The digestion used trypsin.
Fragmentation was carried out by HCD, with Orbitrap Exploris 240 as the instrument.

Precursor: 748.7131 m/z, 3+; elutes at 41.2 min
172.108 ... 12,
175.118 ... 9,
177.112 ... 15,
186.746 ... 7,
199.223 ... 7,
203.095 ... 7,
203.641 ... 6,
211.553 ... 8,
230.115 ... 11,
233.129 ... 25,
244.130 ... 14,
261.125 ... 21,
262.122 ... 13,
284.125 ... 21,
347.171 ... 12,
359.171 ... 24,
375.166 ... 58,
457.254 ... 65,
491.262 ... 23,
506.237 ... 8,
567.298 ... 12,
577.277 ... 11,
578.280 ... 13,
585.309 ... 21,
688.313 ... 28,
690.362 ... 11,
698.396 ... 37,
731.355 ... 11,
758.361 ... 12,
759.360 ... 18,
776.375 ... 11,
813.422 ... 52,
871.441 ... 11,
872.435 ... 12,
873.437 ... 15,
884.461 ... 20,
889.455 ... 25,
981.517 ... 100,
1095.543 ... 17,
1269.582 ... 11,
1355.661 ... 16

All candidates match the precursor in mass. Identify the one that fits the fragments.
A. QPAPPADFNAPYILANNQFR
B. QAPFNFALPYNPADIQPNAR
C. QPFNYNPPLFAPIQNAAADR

Final answer: B, QAPFNFALPYNPADIQPNAR. The counts of b and y ions that match are 3 for A, 12 for B and 1 for C.

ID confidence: very strong
Ion assignments: {"175.118": "y1 +R", "457.254": "y4 +PNA", "585.309": "y5 +Q", "698.396": "y6 +I", "813.422": "y7 +D", "884.461": "y8 +A", "981.517": "y9 +P", "491.262": "y9++", "1095.543": "y10 +N", "1355.661": "y12 +PY", "776.375": "b7", "889.455": "b8 +L", "688.313": "b6-NH3", "758.361": "b7-H2O", "759.360": "b7-NH3", "871.441": "b8-H2O", "872.435": "b8-NH3", "172.108": "a2", "233.129": "internal PY-CO", "261.125": "internal PY", "284.125": "internal PAD", "359.171": "internal PFN", "375.166": "internal PYN", "506.237": "internal PFNF", "577.277": "internal PFNFA", "690.362": "internal PFNFAL"}